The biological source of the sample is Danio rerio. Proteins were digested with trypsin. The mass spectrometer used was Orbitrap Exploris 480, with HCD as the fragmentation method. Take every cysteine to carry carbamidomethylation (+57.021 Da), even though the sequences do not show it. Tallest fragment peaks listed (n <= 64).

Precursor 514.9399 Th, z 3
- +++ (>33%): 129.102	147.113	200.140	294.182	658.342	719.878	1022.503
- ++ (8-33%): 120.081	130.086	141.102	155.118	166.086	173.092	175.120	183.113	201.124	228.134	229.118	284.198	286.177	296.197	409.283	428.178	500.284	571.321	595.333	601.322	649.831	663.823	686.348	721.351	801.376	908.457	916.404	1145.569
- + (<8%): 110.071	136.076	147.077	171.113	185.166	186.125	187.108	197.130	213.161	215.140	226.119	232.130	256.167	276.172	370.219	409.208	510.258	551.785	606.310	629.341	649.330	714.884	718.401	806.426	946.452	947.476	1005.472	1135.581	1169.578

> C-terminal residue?
K = lysine.

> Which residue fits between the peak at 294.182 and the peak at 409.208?
The observed gap, 115.026, agrees with the residue mass of aspartate (D), 115.027.

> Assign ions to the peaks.
147.113 [y_1]; 294.182 [y_2]; 409.208 [y_3]; 510.258 [y_4]; 721.351 [y_6]; 551.785 [y_9++]; 601.322 [y_10++]; 658.342 [y_11++]; 714.884 [y_12++]; 228.134 [b_2]; 129.102 [y_1-H2O]; 130.086 [y_1-NH3]; 276.172 [y_2-H2O]; 649.330 [y_11-H2O++]; 649.831 [y_11-NH3++]; 200.140 [a_2]; 226.119 [int(PQ)]; 370.219 [int(NVR)]; 428.178 [int(PNTD)]; 120.081 [F immonium]

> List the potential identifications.
1) NINVRPQPNTDFK: 99%
Probably mixed in: IDDDAPLDR, 2+, precursor 515.25. Ions: 175.120 [y_1]; 229.118 [b_2]; 500.284 [y_4]; 571.321 [y_5]; 686.348 [y_6]; 801.376 [y_7]; 916.404 [y_8]